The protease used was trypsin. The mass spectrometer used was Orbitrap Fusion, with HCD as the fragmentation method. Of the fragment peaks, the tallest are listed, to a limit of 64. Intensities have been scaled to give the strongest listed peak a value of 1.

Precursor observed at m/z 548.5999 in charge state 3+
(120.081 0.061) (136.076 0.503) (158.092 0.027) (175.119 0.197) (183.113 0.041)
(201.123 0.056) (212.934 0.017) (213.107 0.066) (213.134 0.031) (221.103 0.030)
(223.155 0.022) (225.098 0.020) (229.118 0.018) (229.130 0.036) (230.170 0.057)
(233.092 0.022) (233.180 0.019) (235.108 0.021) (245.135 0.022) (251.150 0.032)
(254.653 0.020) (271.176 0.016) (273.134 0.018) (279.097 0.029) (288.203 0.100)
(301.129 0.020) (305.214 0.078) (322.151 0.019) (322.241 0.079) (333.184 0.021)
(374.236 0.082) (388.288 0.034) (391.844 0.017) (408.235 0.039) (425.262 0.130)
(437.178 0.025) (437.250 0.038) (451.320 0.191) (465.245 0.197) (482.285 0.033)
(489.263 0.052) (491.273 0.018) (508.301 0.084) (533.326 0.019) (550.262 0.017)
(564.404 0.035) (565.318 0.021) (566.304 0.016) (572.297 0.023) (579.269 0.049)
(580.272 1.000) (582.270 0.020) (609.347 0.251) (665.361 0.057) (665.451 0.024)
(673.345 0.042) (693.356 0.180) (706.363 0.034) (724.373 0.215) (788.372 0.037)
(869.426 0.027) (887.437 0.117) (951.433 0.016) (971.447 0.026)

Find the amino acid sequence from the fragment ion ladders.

The precursor ion (m/z 548.5999, charge 3+) has a neutral mass of 1642.778 Da.

y series | from C-terminus | start H2O + H+ (19.018):
y1 175.119: +156.101 = R
y2 288.203: +113.084 = L/I
y3 425.262: +137.059 = H
y4 572.297: +147.035 = M(+15.99)
y5 673.345: +101.048 = T
y6 788.372: +115.027 = D
y7 951.433: +163.061 = Y
Intact peptide (MH+) less the final y ion: 692.35 = a gap of unknown composition

Start at 1.007 (a proton) and follow the b series from the N-terminus:
b1 465.245: +464.238 = C(+57.02) with the terminal +304.21
b2 580.272: +115.027 = D
b3 693.356: +113.084 = L/I
b5 971.447: +278.091 = maybe D + Y, or F + M, or M + M(+15.99); order not shown

Answer: the peptide is [+304.2071]-C[+57.0215]DIYDTM[+15.9949]HLR, with calculated mass 1642.777 Da. Caveat: nothing in these steps tells L from I.

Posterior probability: 99%
Marked peaks:
580.27,b(2)
136.08,imm. Y
609.35,y(5)-CH4SO
724.37,y(6)-CH4SO
175.12,y(1)
465.25,b(1)
693.36,b(3)
425.26,y(3)
887.44,y(7)-CH4SO
288.20,y(2)
508.30,y(4)-CH4SO
305.21,tag ion
665.36,a(3)
201.12,int. DI-CO
673.35,y(5)
408.24,y(3)-NH3
437.25,a(1)
788.37,y(6)
251.15,int. HL
213.13,y(3)(2+)
279.10,int. YD
158.09,y(1)-NH3
971.45,b(5)
572.30,y(4)
223.16,int. HL-CO
229.12,int. DI
951.43,y(7)
271.18,y(2)-NH3